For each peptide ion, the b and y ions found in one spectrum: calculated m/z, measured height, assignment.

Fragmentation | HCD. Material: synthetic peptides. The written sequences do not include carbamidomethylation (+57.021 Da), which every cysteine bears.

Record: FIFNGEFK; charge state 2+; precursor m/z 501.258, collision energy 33
'147.113': 13 (y1)
'261.160': 19 (b2)
'294.181': 32 (y2)
'423.224': 3 (y3)
'480.245': 16 (y4)
'594.288': 21 (y5)
'741.357': 100 (y6)
'854.441': 15 (y7)

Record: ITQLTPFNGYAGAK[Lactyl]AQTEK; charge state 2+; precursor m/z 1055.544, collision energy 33
'147.113': 7 (y1)
'215.139': 22 (b2)
'343.198': 59 (b3)
'377.203': 16 (y3)
'456.282': 16 (b4)
'505.262': 15 (y4)
'557.329': 10 (b5)
'576.299': 28 (y5)
'776.415': 24 (y6)
'847.452': 10 (y7)
'904.473': 43 (y8)
'975.511': 37 (y9)
'1138.574': 9 (y10)
'1195.595': 23 (y11)
'1309.638': 21 (y12)
'1553.759': 100 (y14)
'1654.807': 14 (y15)

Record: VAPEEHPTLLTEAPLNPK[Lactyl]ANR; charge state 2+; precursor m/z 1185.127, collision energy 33
'171.113': 2 (b2)
'175.119': 5 (y1)
'360.199': 3 (y3)
'526.251': 6 (b5)
'657.368': 14 (y5)
'663.310': 37 (b6)
'760.362': 3 (b7)
'771.411': 5 (y6)
'861.410': 4 (b8)
'884.495': 2 (y7)
'922.505': 6 (y16++)
'974.494': 8 (b9)
'981.548': 31 (y8)
'1052.585': 25 (y9)
'1087.578': 7 (b10)
'1100.074': 28 (y19++)
'1135.592': 4 (y20++)
'1181.627': 13 (y10)
'1282.675': 29 (y11)
'1317.668': 4 (b12)
'1388.706': 6 (b13)
'1395.759': 25 (y12)
'1508.843': 8 (y13)
'1609.891': 11 (y14)
'1706.944': 100 (y15)
'1712.885': 3 (b16)
'1844.002': 6 (y16)

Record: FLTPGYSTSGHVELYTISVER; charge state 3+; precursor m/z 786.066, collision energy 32
'175.119': 59 (y1)
'261.160': 100 (b2)
'304.162': 2 (y2)
'362.207': 24 (b3)
'403.230': 3 (y3)
'434.232': 5 (y7++)
'490.262': 35 (y4)
'603.346': 20 (y5)
'673.359': 50 (y11++)
'704.394': 61 (y6)
'745.370': 10 (b14++)
'795.910': 5 (y14++)
'839.426': 32 (y15++)
'867.457': 28 (y7)
'877.425': 2 (b16++)
'920.957': 3 (y16++)
'949.468': 32 (y17++)
'977.483': 14 (b18++)
'980.541': 26 (y8)
'997.995': 83 (y18++)
'1011.478': 10 (b10)
'1027.017': 2 (b19++)
'1048.518': 30 (y19++)
'1109.584': 40 (y9)
'1208.652': 33 (y10)
'1402.733': 16 (y12)
'1840.908': 2 (y16)

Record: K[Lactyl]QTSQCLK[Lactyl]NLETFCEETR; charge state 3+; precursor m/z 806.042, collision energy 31
'175.119': 99 (y1)
'276.167': 69 (y2)
'329.182': 100 (b2)
'405.209': 55 (y3)
'430.230': 90 (b3)
'471.703': 8 (y7++)
'517.262': 22 (b4)
'534.252': 51 (y4)
'645.320': 75 (b5)
'673.343': 6 (b10++)
'942.399': 11 (y7)
'1498.684': 5 (y11)

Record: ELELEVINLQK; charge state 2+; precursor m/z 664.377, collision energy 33
'147.113': 30 (y1)
'243.134': 100 (b2)
'275.171': 27 (y2)
'372.177': 50 (b3)
'388.255': 30 (y3)
'485.261': 19 (b4)
'502.298': 75 (y4)
'614.303': 10 (b5)
'615.382': 80 (y5)
'713.372': 5 (b6)
'714.451': 77 (y6)
'826.456': 9 (b7)
'843.493': 96 (y7)
'956.578': 69 (y8)
'1085.620': 46 (y9)

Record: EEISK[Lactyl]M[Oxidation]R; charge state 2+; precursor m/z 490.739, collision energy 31
'175.119': 24 (y1)
'259.092': 35 (b2)
'305.155': 18 (y4++)
'322.154': 23 (y2)
'361.697': 14 (y5++)
'372.177': 1 (b3)
'426.218': 1 (y6++)
'459.209': 1 (b4)
'522.270': 22 (y3)
'609.302': 100 (y4)
'722.387': 27 (y5)
'806.360': 1 (b6)
'851.429': 3 (y6)

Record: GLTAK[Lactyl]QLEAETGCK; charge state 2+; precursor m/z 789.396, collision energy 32
'147.113': 23 (y1)
'171.113': 55 (b2)
'272.160': 100 (b3)
'343.198': 25 (b4)
'364.165': 28 (y3)
'465.213': 2 (y4)
'543.314': 29 (b5)
'636.328': 5 (b12++)
'671.372': 14 (b6)
'760.885': 4 (y13++)
'784.456': 4 (b7)
'913.499': 4 (b8)
'984.536': 4 (b9)
'1113.579': 1 (b10)
'1214.626': 1 (b11)

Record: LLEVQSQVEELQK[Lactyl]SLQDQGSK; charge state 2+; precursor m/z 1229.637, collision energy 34
'147.113': 20 (y1)
'227.175': 100 (b2)
'291.166': 26 (y3)
'356.218': 78 (b3)
'419.225': 31 (y4)
'455.286': 15 (b4)
'534.252': 51 (y5)
'662.310': 54 (y6)
'775.394': 32 (y7)
'798.436': 24 (b7)
'862.427': 75 (y8)
'1062.543': 36 (y9)
'1155.589': 19 (b10)
'1190.601': 17 (y10)
'1303.685': 19 (y11)
'1432.728': 24 (y12)
'1561.770': 26 (y13)
'1660.839': 22 (y14)

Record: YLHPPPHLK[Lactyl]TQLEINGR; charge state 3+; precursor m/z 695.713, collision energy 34
'175.119': 11 (y1)
'232.140': 5 (y2)
'277.155': 2 (b2)
'346.183': 6 (y3)
'414.214': 83 (b3)
'421.719': 7 (b7++)
'459.267': 19 (y4)
'511.266': 2 (b4)
'578.319': 3 (b9++)
'588.310': 22 (y5)
'608.319': 3 (b5)
'690.883': 31 (y11++)
'701.394': 22 (y6)
'705.372': 4 (b6)
'739.410': 36 (y12++)
'787.936': 96 (y13++)
'829.453': 17 (y7)
'836.462': 100 (y14++)
'842.431': 5 (b7)
'904.992': 3 (y15++)
'930.500': 50 (y8)
'955.515': 2 (b8)
'1130.616': 35 (y9)
'1243.700': 25 (y10)
'1380.759': 9 (y11)
'1477.812': 31 (y12)
'1574.865': 6 (y13)

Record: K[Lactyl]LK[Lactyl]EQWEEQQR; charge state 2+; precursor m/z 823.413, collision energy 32
'175.119': 100 (y1)
'303.178': 19 (y2)
'314.207': 37 (b2)
'431.236': 10 (y3)
'438.204': 3 (y6++)
'502.233': 8 (y7++)
'514.324': 62 (b3)
'560.279': 33 (y4)
'643.366': 25 (b4)
'689.321': 46 (y5)
'875.401': 44 (y6)
'1003.459': 27 (y7)
'1086.547': 9 (b7)
'1132.502': 79 (y8)
'1332.618': 52 (y9)
'1445.702': 24 (y10)

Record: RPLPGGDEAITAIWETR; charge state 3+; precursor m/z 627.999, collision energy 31
'175.119': 87 (y1)
'254.161': 14 (b2)
'261.163': 9 (b5++)
'276.167': 24 (y2)
'296.148': 5 (y4++)
'347.188': 2 (b7++)
'352.690': 2 (y5++)
'367.245': 17 (b3)
'405.209': 23 (y3)
'411.709': 10 (b8++)
'438.732': 4 (y7++)
'447.227': 32 (b9++)
'503.769': 8 (b10++)
'521.319': 1 (b5)
'554.293': 26 (b11++)
'578.341': 7 (b6)
'589.812': 5 (b12++)
'591.289': 77 (y4)
'646.354': 1 (b13++)
'693.368': 19 (b7)
'704.373': 47 (y5)
'739.394': 24 (b14++)
'775.410': 34 (y6)
'803.915': 1 (b15++)
'822.410': 39 (b8)
'876.457': 67 (y7)
'893.448': 100 (b9)
'989.541': 9 (y8)
'1006.532': 12 (b10)
'1060.579': 3 (y9)
'1107.579': 4 (b11)
'1178.616': 7 (b12)
'1189.621': 1 (y10)
'1291.700': 3 (b13)

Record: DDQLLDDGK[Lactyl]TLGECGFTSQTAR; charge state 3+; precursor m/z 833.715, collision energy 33
'175.119': 25 (y1)
'231.061': 32 (b2)
'246.156': 12 (y2)
'347.204': 15 (y3)
'359.120': 100 (b3)
'472.204': 52 (b4)
'475.262': 16 (y4)
'562.294': 48 (y5)
'585.288': 19 (b5)
'663.342': 83 (y6)
'700.315': 5 (b6)
'810.410': 33 (y7)
'815.342': 3 (b7)
'867.432': 85 (y8)
'872.363': 4 (b8)
'1072.479': 4 (b9)
'1173.527': 4 (b10)
'1213.527': 30 (y11)